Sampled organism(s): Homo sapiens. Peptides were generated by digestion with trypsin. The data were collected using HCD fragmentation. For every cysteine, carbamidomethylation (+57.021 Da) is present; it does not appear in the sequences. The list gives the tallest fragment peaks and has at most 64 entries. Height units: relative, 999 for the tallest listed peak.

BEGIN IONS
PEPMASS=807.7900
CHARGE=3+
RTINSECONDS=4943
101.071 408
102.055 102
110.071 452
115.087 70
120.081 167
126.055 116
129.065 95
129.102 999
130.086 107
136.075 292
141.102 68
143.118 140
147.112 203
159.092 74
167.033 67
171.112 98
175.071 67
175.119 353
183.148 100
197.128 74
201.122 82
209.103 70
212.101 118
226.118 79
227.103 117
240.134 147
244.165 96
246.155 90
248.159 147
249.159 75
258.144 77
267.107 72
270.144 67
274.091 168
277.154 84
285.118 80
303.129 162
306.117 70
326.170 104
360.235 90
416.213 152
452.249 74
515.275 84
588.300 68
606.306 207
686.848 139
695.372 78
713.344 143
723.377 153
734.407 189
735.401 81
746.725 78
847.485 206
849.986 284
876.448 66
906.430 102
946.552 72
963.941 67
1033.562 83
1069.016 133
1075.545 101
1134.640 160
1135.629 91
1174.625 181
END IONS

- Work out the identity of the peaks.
  imm. Q: 101.071
imm. E: 102.055
imm. H: 110.071
y1-H2O: 129.102
y1-NH3: 130.086
y1: 147.112
b2: 175.071
GTV-H2O internal: 240.134
y2: 248.159
GTV internal: 258.144
b3-H2O: 285.118
b3: 303.129
b4: 416.213
PPGTV internal: 452.249
b5: 515.275
y5-H2O: 588.300
y5: 606.306
b7: 723.377
y6: 734.407
y7: 847.485
y16++: 849.986
y8: 946.552
b11: 1075.545
y10: 1134.640
b12: 1174.625

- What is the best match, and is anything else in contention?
  - SSQLVAHPPGTVITSVIKTQETK 90%

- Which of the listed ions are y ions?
  y1, y2, y5, y6, y7, y8, y10 and y16.

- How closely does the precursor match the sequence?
  We calculate m/z 807.7831, so the error is +8.5 ppm.

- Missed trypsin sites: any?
  The count is 1, after K18.